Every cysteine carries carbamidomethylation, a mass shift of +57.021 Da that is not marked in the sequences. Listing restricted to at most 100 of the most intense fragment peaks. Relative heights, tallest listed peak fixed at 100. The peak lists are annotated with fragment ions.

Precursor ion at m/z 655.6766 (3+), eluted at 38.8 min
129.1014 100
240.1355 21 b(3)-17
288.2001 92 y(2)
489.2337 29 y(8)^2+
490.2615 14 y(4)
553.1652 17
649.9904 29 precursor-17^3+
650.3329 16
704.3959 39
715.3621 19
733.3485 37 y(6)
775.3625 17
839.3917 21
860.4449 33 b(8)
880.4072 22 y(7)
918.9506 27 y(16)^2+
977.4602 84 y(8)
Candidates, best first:
#1 KGAVDFLEKPFNESDLR (confidence 90%)
Mods: none | Elemental formula: C88H137N23O28 | Precursor mass error: +3.9 ppm | Explained intensity: 63% | Cleavages seen: 7 of 16 | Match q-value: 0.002 | Order not shown by the fragments: G2-E8, N12-E13, S14-D15, L16-R17

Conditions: Proteins were cut into peptides with trypsin. Fragment spectra were generated by HCD and measured on Orbitrap Exploris 480.